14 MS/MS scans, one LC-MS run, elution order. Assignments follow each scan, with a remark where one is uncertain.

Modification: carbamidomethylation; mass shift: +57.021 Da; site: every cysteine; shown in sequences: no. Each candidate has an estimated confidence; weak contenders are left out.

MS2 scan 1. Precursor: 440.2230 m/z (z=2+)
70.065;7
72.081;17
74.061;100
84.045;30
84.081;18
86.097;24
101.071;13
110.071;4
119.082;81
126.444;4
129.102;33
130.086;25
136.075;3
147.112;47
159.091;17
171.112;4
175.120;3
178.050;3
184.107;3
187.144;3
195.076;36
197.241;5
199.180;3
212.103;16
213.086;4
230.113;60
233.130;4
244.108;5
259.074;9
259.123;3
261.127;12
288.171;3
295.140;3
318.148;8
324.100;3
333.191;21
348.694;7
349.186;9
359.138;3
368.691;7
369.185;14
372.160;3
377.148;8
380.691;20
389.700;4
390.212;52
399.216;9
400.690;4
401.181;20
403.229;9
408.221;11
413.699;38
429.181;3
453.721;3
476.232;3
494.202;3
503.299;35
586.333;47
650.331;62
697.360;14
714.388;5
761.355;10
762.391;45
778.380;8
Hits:
- TQM[Oxidation]LGWK (99%)
Ion assignments:
74.061 → a1
84.045 → immonium Q-17
84.081 → immonium K-17
86.097 → immonium L/I
101.071 → immonium Q
129.102 → y1-18
130.086 → y1-17
147.112 → y1
159.091 → immonium W
171.112 → internal LG
212.103 → b2-18
213.086 → b2-17
230.113 → b2
233.130 → internal M[Oxidation]L-28
244.108 → internal GW
261.127 → internal M[Oxidation]L
318.148 → internal M[Oxidation]LG
333.191 → y2
359.138 → b3-18
377.148 → b3
389.700 → y6^2+
390.212 → y3
408.221 → prec-64^2+
503.299 → y4
586.333 → y5-64
650.331 → y5
714.388 → y6-64

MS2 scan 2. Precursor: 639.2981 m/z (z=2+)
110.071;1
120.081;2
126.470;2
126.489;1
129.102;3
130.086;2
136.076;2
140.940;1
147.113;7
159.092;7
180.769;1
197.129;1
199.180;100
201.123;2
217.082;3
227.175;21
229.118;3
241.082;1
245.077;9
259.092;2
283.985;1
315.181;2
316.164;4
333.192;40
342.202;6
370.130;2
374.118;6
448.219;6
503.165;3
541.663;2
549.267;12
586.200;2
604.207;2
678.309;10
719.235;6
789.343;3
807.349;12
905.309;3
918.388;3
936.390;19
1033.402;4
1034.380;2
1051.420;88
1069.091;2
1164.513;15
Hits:
- LLDEEETDWK (99%)
Ion assignments:
129.102 → y1-18
130.086 → y1-17
147.113 → y1
159.092 → immonium W
199.180 → a2
201.123 → internal LD-28
217.082 → internal TD
227.175 → b2
229.118 → internal LD
241.082 → internal EE-18
245.077 → internal DE
259.092 → internal EE
315.181 → y2-18
316.164 → y2-17
333.192 → y2
342.202 → b3
374.118 → internal DEE
448.219 → y3
503.165 → internal DEEE
549.267 → y4
678.309 → y5
789.343 → y6-18
807.349 → y6
918.388 → y7-18
936.390 → y7
1033.402 → y8-18
1051.420 → y8
1164.513 → y9

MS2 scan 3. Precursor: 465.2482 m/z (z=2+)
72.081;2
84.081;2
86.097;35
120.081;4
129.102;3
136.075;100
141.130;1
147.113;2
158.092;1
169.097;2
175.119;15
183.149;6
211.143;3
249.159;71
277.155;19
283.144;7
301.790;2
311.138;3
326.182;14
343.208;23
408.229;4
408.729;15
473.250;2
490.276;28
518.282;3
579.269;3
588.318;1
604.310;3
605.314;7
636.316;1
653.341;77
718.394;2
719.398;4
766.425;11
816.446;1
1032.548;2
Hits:
- YLYFPAR (99%)
Ion assignments:
86.097 → immonium L/I
120.081 → immonium F
136.075 → immonium Y
158.092 → y1-17
169.097 → internal PA
175.119 → y1
249.159 → a2
277.155 → b2
283.144 → internal YF-28
311.138 → internal YF
326.182 → y3-17
343.208 → y3
473.250 → y4-17
490.276 → y4
636.316 → y5-17
653.341 → y5
766.425 → y6

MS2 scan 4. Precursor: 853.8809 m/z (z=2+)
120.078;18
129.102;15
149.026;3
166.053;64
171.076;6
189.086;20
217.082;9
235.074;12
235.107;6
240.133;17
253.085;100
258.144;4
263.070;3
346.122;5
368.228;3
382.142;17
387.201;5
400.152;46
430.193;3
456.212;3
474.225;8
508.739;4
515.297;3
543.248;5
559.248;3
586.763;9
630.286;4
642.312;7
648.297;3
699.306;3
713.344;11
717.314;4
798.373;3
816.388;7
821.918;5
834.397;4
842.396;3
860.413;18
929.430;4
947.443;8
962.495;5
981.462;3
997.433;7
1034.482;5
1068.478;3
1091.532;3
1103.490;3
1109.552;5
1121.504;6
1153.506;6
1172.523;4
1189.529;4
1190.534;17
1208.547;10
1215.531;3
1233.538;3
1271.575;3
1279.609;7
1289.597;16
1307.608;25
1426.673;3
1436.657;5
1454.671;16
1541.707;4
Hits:
- SEEKPAAFSSSSVFSM[Oxidation] (99%)
Ion assignments:
120.078 → immonium F
166.053 → y1
189.086 → a2
217.082 → b2
235.074 → y2-18
235.107 → internal FS
240.133 → internal PAA
253.085 → y2
258.144 → internal EK
346.122 → b3
368.228 → internal KPAA
382.142 → y3-18
387.201 → internal PAAF
400.152 → y3
456.212 → b4-18
508.739 → b10-18^2+
642.312 → b6
713.344 → b7
842.396 → b8-18
860.413 → b8
929.430 → b9-18
947.443 → b9
1034.482 → b10
1103.490 → b11-18
1121.504 → b11
1190.534 → b12-18
1208.547 → b12
1215.531 → y12-18
1233.538 → y12
1279.609 → a13
1289.597 → b13-18
1307.608 → b13
1426.673 → a14
1436.657 → b14-18
1454.671 → b14
1541.707 → b15

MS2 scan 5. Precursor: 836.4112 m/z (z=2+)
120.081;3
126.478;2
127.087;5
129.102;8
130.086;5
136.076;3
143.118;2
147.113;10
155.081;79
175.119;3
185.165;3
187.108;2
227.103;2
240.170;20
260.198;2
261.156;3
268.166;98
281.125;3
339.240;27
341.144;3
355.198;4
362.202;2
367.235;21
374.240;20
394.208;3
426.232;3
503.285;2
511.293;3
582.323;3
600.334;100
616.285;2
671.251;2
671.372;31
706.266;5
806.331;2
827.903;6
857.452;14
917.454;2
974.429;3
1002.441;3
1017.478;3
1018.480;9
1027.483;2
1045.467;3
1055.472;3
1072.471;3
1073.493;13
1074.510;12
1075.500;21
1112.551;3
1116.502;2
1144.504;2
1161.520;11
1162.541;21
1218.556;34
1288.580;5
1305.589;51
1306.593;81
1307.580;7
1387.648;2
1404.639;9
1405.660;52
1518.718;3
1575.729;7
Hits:
- PGIVSGSGCWAPEGGIK (99%)
Ion assignments:
127.087 → a2
129.102 → y1-18
130.086 → y1-17
147.113 → y1
155.081 → b2
187.108 → internal VS
227.103 → internal PE
240.170 → a3
260.198 → y2
268.166 → b3
339.240 → a4
341.144 → internal PEGG
367.235 → b4
374.240 → y4
503.285 → y5
511.293 → b6
582.323 → y6-18
600.334 → y6
671.372 → y7
827.903 → prec-17^2+
857.452 → y8
1017.478 → y9
1072.471 → b11
1074.510 → y10
1144.504 → y11-17
1161.520 → y11
1218.556 → y12
1288.580 → y13-17
1305.589 → y13
1306.593 → y13 13C
1387.648 → y14-17
1404.639 → y14

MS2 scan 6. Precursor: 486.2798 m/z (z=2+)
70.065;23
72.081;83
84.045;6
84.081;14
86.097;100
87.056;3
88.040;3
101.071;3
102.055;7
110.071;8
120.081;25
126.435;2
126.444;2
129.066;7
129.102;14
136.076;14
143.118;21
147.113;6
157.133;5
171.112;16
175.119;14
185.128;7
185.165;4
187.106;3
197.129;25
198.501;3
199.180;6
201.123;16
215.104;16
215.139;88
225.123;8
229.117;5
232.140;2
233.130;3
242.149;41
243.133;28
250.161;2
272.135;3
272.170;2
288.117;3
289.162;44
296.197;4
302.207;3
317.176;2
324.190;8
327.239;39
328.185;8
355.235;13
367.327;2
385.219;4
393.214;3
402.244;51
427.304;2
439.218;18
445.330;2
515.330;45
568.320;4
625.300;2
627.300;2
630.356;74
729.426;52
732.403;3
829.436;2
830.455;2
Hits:
- EIVDILGGR (99%)
Ion assignments:
72.081 → immonium V
84.045 → immonium E-18
86.097 → immonium L/I
88.040 → immonium D
102.055 → a1
143.118 → internal LG-28
171.112 → internal LG
175.119 → y1
187.106 → internal VD-28
201.123 → internal DI-28
215.104 → internal VD
215.139 → a2
225.123 → b2-18
229.117 → internal DI
232.140 → y2
243.133 → b2
272.135 → y3-17
289.162 → y3
324.190 → b3-18
328.185 → internal IVD
385.219 → y4-17
402.244 → y4
439.218 → b4-18
515.330 → y5
630.356 → y6
729.426 → y7

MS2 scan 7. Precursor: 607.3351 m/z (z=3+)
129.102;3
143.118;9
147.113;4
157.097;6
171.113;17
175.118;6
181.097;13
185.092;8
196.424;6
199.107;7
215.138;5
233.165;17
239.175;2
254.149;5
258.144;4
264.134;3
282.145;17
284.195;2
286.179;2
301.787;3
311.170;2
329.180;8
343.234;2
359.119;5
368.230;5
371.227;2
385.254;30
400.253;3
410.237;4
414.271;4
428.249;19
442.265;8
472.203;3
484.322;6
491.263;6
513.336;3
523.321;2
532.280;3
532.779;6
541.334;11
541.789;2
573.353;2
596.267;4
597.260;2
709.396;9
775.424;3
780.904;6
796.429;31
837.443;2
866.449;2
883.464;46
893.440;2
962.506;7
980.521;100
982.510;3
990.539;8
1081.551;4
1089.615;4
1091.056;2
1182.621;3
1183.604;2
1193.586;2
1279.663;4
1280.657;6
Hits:
- VAITGVPTTPSSN[Ammonia-loss]GAVPLR (70%)
Ion assignments:
129.102 → internal GV-28
143.118 → a2
157.097 → internal GV
171.113 → b2
175.118 → y1
181.097 → internal PT-18
185.092 → internal PS
199.107 → internal PT
215.138 → internal IT
254.149 → internal GVP
258.144 → internal TGV
284.195 → b3
368.230 → y3-17
371.227 → internal ITGV
385.254 → y3
414.271 → a5
442.265 → b5
484.322 → y4
513.336 → a6
523.321 → b6-18
532.280 → y11-18^2+
541.334 → b6
709.396 → y7
796.429 → y8
883.464 → y9
962.506 → y10-18
980.521 → y10
1081.551 → y11
1182.621 → y12
1279.663 → y13
1280.657 → y13 13C

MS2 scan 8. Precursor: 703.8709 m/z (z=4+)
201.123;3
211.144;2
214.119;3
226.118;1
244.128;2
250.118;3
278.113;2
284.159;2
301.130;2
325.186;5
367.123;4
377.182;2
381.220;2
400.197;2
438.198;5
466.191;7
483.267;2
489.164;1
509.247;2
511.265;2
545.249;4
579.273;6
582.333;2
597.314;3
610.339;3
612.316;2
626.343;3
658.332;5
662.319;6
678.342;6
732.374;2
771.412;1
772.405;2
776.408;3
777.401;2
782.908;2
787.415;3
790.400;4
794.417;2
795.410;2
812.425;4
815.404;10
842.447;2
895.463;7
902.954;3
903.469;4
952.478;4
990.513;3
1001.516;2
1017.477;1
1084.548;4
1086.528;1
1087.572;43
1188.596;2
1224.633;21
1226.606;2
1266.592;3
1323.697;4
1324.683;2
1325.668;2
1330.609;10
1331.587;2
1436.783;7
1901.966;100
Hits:
- VTTPINWVPGD[Dehydrated]DVIVHPSIKGEEATR (20%)
- VTTPINWVPGDD[Dehydrated]VIVHPSIKGEEATR (20%)
Ion assignments under the best match:
201.123 → b2
211.144 → internal PI
284.159 → b3-18
301.130 → internal NW
325.186 → internal PIN
367.123 → internal PGD[Dehydrated]D
381.220 → b4-18
400.197 → internal NWV
466.191 → internal PGD[Dehydrated]DV
511.265 → internal PINW
579.273 → internal PGD[Dehydrated]DVI
626.343 → b6
662.319 → y6
772.405 → y7-18
790.400 → y7
794.417 → b7-18
795.410 → b7-17
812.425 → b7
902.954 → y17^2+
903.469 → b17-17^2+
990.513 → y9
1087.572 → y10
1224.633 → y11
1323.697 → y12
1436.783 → y13
1901.966 → y18

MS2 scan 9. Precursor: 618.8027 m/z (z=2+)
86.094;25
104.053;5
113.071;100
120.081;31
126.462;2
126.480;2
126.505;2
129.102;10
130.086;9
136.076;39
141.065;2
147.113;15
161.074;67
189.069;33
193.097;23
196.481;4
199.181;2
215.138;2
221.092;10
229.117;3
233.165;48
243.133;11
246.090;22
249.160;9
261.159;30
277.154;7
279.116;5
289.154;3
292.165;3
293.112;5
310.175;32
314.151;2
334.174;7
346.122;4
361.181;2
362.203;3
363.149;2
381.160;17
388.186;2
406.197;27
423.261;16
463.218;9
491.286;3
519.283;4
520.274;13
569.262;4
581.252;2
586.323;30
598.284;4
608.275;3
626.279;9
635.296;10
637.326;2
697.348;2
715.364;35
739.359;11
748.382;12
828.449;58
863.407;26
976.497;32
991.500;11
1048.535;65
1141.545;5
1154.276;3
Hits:
- GMGYLEYLYK (99%)
Ion assignments:
104.053 → immonium M
129.102 → y1-18
130.086 → y1-17
136.076 → immonium Y
147.113 → y1
161.074 → a2
189.069 → b2
193.097 → internal GY-28
215.138 → internal LE-28
221.092 → internal GY
243.133 → internal LE
246.090 → b3
249.160 → internal YL-28
277.154 → internal YL
292.165 → y2-18
293.112 → internal EY
310.175 → y2
334.174 → internal GYL
388.186 → internal YLE-18
406.197 → internal YLE
423.261 → y3
463.218 → internal GYLE
519.283 → internal LEYL
569.262 → internal YLEY
586.323 → y4
715.364 → y5
828.449 → y6
1048.535 → y8

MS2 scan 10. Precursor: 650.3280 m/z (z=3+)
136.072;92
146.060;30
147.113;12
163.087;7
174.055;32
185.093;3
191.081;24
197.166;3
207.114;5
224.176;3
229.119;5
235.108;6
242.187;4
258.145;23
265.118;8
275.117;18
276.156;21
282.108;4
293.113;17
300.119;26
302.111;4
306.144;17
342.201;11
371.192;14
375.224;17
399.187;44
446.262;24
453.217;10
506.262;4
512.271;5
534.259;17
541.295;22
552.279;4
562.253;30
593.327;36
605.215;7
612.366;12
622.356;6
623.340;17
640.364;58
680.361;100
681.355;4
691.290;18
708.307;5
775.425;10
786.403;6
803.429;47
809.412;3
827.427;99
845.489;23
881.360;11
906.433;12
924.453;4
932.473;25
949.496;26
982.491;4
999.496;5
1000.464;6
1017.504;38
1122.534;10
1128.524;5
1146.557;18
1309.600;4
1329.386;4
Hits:
- KLPSDVYEW[Trp->Kynurenin]FSFAVEK (90%)
Ion assignments:
147.113 → y1
185.093 → internal PS
207.114 → internal FS-28
224.176 → b2-18
229.119 → internal VE
235.108 → internal FS
242.187 → b2
258.145 → y2-18
265.118 → internal YE-28
276.156 → y2
282.108 → internal PSD-18
293.113 → internal YE
300.119 → internal PSD
306.144 → internal SFA
375.224 → y3
399.187 → internal PSDV
446.262 → y4
541.295 → b5
562.253 → internal PSDVY
593.327 → y5
622.356 → b6-18
623.340 → b6-17
640.364 → b6
680.361 → y6
691.290 → internal PSDVYE
786.403 → b7-17
803.429 → b7
809.412 → y7-18
827.427 → y7
932.473 → b8
999.496 → y8-18
1000.464 → y8-17
1017.504 → y8
1122.534 → b9
1128.524 → y9-18
1146.557 → y9
1309.600 → y10

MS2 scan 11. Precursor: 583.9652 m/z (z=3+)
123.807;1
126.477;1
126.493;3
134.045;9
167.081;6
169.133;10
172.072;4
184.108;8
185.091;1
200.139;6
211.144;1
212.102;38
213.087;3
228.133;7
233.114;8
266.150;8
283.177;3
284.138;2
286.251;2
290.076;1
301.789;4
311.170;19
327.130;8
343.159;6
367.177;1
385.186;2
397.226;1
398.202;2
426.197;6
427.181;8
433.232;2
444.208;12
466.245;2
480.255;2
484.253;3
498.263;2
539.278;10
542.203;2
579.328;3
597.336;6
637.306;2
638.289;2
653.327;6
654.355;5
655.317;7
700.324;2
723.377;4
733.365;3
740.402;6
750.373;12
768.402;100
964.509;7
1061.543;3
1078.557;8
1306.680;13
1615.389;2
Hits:
- IPWTVGNPVNIDPNVD (99%)
Ion assignments:
134.045 → y1
172.072 → internal GN
184.108 → internal NP-28
185.091 → internal DP-28
200.139 → internal NI-28
211.144 → b2
212.102 → internal NP
213.087 → internal DP
228.133 → internal NI
233.114 → y2
284.138 → internal PW
311.170 → internal NPV
327.130 → internal DPN
343.159 → internal NID
367.177 → internal PWT-18
385.186 → internal PWT
397.226 → b3
426.197 → y4-18
427.181 → y4-17
444.208 → y4
480.255 → b4-18
484.253 → internal PWTV
498.263 → b4
539.278 → internal PVNID
542.203 → y5-17
579.328 → b5-18
597.336 → b5
654.355 → b6
655.317 → internal PWTVGN
768.402 → b7
964.509 → b9
1061.543 → b10-17
1078.557 → b10
1306.680 → b12

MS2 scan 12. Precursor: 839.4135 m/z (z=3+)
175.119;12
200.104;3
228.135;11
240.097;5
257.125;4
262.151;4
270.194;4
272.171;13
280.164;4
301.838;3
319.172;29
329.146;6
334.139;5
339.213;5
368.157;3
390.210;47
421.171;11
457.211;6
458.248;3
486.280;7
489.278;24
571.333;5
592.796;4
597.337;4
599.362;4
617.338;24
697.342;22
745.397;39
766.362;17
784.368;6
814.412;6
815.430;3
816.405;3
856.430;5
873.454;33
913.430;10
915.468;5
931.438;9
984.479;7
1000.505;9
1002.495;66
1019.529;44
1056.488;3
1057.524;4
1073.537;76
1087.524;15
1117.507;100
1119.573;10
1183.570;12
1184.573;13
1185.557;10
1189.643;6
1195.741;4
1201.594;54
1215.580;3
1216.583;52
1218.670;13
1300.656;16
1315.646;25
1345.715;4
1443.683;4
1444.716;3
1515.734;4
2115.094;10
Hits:
- RLS[Phospho]FISFADVVQAEQQQVAGSR (98%)
Ion assignments:
175.119 → y1
200.104 → internal QA
228.135 → internal VQ
257.125 → internal QQ
262.151 → y2
270.194 → b2
319.172 → y3
329.146 → internal QAE
334.139 → internal FAD
339.213 → b3-98
390.210 → y4
421.171 → internal SFAD
486.280 → b4-98
489.278 → y5
592.796 → y11-17^2+
599.362 → b5-98
617.338 → y6
697.342 → b5
745.397 → y7
766.362 → b6-18
784.368 → b6
856.430 → y8-17
873.454 → y8
913.430 → b7-18
931.438 → b7
984.479 → b8-18
1002.495 → b8
1019.529 → b9-98
1073.537 → y10
1117.507 → b9
1183.570 → y11-18
1184.573 → y11-17
1201.594 → y11
1216.583 → b10
1300.656 → y12
1315.646 → b11
1345.715 → b12-98

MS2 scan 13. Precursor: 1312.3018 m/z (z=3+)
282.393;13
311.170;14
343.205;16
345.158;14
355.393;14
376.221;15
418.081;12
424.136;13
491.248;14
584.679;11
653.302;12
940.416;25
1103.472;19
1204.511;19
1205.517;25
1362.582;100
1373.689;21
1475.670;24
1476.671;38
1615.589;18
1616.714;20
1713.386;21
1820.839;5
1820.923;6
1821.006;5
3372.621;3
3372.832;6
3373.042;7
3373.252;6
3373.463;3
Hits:
- YVIDPQETVDLVDENTIGICAILGTTYTGEYEDVK picked at isotope +1 (60%)
Ion assignments:
376.221 → b3
491.248 → b4
653.302 → y5
940.416 → y8
1103.472 → y9
1204.511 → y10
1205.517 → y10 13C
1362.582 → y12
1475.670 → y13
1476.671 → y13 13C

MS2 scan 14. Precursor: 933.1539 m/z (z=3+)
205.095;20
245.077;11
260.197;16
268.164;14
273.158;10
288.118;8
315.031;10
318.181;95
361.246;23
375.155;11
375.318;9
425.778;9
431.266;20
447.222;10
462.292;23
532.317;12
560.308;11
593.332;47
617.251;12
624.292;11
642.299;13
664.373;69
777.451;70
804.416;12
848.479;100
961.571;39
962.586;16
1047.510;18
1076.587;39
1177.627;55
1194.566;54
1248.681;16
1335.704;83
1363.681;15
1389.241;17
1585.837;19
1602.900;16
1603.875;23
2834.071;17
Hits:
- GFLIESGVDEFPAVSATDIALAMTTLK picked at isotope +1 (99%)
Ion assignments:
205.095 → b2
245.077 → internal DE
260.197 → y2
268.164 → internal PAV
288.118 → internal ATD
318.181 → b3
361.246 → y3
431.266 → b4
462.292 → y4
560.308 → b5
593.332 → y5
664.373 → y6
777.451 → y7
848.479 → y8
961.571 → y9
1047.510 → b10
1076.587 → y10
1177.627 → y11
1194.566 → b11
1248.681 → y12
1335.704 → y13
1585.837 → y16-17
1602.900 → y16

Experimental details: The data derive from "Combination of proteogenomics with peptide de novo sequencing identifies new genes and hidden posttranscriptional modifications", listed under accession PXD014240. Sampled organism(s): Sordaria macrospora. The sample: strain: R19027 (wild type); genotype: wild type; genome: PRJNA391581; material: mycelium; time: 7 days; medium: BMM liquid medium; method: trypsin digestion, pH 8. The proteins had been digested by trypsin.